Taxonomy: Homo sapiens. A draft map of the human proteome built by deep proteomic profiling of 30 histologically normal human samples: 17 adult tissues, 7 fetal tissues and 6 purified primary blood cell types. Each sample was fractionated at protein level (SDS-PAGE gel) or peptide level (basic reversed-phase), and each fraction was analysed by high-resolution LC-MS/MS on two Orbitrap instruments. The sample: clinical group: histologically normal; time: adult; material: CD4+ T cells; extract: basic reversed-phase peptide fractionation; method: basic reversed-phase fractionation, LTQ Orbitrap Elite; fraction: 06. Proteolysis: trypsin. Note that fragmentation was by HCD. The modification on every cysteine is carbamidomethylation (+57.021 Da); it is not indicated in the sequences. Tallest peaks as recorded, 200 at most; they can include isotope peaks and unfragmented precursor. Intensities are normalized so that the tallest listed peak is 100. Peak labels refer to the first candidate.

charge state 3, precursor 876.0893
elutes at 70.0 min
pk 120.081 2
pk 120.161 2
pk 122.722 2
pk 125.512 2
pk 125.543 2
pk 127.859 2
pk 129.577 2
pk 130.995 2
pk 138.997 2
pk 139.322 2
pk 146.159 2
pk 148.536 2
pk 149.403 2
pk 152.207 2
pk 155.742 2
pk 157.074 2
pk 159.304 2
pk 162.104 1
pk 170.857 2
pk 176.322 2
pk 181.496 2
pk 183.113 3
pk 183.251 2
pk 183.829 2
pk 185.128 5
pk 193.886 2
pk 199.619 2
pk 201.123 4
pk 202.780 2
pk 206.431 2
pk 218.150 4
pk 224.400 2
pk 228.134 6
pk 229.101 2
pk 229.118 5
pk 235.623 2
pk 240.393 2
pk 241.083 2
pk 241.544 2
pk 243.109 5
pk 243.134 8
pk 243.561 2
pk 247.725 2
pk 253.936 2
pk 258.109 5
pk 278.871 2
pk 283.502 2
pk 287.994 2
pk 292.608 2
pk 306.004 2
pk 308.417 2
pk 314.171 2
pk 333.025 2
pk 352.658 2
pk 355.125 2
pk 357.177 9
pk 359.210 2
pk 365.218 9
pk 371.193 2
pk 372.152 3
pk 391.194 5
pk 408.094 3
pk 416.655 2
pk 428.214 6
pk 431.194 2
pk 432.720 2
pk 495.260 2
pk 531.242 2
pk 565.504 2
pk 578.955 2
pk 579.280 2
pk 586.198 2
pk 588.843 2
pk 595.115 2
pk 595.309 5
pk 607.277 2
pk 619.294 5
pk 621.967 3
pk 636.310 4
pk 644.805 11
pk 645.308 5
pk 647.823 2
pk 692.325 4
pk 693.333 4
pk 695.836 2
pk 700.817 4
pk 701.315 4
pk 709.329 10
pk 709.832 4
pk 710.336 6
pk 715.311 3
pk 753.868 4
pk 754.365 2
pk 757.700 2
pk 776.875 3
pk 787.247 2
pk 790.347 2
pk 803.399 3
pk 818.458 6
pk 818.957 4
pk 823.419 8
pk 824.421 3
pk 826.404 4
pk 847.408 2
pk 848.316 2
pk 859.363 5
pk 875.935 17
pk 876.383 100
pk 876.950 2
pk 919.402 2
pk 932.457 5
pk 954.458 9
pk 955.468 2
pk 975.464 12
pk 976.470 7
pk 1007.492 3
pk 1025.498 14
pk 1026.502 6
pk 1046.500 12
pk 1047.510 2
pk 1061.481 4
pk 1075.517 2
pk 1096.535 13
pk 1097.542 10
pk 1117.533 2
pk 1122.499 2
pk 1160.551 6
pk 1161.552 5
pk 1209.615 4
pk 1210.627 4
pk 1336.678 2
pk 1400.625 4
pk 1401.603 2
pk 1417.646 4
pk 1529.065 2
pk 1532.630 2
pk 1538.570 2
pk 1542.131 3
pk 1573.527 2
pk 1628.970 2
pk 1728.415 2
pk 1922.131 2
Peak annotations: 120.081 Imm-F, 183.113 y_3++, 185.128 internal IA, 201.123 y_2-NH3, 218.150 y_2, 228.134 b_2, 229.118 internal ID, 243.109 internal NQ, 243.134 internal LE, 258.109 internal QE, 314.171 internal LEA, 357.177 b_3, 365.218 y_3, 371.193 internal QEI, 372.152 internal NQE, 428.214 b_4, 431.194 internal AMID, 595.309 y_5, 636.310 b_6, 644.805 b_13++, 645.308 b_13++ isotope, 692.325 y_6-H2O, 700.817 b_14-NH3++, 701.315 b_14-NH3++ isotope, 709.329 b_14++, 709.832 b_14++ isotope, 710.336 b_14++ 2nd isotope, 823.419 y_7, 824.421 y_7 isotope, 826.404 y_15++, 847.408 b_9, 954.458 y_8, 955.468 y_8 isotope, 975.464 b_10, 976.470 b_10 isotope, 1007.492 y_9-H2O, 1025.498 y_9, 1026.502 y_9 isotope, 1046.500 b_11, 1047.510 b_11 isotope, 1096.535 y_10, 1097.542 y_10 isotope, 1160.551 b_12, 1161.552 b_12 isotope, 1209.615 y_11, 1210.627 y_11 isotope, 1400.625 b_14-NH3, 1417.646 b_14
Ranking:
* [+43.0058]-ALEAAHGPGQANQEIAAMIDTEFAK | very high
Modifications: carbamylation on the N-terminus; Calculated monoisotopic mass: 2625.2493 Da; Error: -1.2 ppm; Share of listed intensity explained: 45%; Cleavages seen: 17 of 24; Source protein: TGF-beta-activated kinase 1 and MAP3K7-binding protein 1 (TAB1, Q15750); Order not fixed by the main ion series: A1-L2, A5-H6, G7-G9, I19-D20, T21-E22, A24-K25